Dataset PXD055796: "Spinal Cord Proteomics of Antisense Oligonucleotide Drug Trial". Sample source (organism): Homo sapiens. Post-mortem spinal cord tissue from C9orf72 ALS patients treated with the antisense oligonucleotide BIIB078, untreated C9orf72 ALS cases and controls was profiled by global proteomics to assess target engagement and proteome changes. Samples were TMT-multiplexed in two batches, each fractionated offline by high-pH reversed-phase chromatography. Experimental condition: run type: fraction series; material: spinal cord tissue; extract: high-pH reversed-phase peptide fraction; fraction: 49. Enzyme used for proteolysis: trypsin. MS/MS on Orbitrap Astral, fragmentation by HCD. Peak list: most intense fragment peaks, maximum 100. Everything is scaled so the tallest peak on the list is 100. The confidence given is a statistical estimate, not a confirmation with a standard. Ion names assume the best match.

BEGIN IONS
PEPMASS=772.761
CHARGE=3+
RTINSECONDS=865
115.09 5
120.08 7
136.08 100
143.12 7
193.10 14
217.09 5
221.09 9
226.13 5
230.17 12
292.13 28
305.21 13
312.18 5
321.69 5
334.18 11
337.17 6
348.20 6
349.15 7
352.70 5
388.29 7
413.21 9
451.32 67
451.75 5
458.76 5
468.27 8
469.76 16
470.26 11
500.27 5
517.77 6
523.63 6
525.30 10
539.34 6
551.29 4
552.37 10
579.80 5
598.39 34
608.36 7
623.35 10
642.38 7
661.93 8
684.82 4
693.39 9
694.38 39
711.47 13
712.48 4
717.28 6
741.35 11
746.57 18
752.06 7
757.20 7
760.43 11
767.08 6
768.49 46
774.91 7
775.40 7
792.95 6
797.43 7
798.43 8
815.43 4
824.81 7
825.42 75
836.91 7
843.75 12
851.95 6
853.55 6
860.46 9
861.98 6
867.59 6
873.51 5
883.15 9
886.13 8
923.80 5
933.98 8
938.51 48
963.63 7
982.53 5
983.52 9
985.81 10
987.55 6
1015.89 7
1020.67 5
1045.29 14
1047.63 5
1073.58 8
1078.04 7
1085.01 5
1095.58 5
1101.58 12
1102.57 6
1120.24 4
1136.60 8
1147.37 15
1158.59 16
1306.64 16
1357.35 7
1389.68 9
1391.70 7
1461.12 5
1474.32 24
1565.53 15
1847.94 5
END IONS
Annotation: 120.08 = imm F, 136.08 = imm Y, 193.10 = int. YG-CO, 221.09 = int. YG, 292.13 = int. YQ, 305.21 = cleaved tag, 334.18 = int. LYG, 349.15 = int. GYQ, 451.32 = y1+, 598.39 = y2+, 608.36 = y8++, 623.35 = b3+, 694.38 = b4+, 711.47 = y3+, 767.08 = prec-NH3+++, 768.49 = y4+, 797.43 = a5+, 825.42 = b5+, 938.51 = b6+, 1073.58 = a7+, 1101.58 = b7+, 1158.59 = b8+, 1847.94 = b14-H2O+
ID: [TMTpro]-FGNAMLYGYQVGLFK[TMTpro], probability 0.99
Formula: C98[13C]14H168N20[15N]4O26S
Calculated mass: 2315.2633 Da
Bonds covered: 10 of 14
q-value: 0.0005
From protein: Serine beta-lactamase-like protein LACTB, mitochondrial (LACTB, P83111)
Residues: 410-424
Taxon: Homo sapiens
Observed mass: 2315.261 Da
Order taken from the database: F1-N3, Y9-V11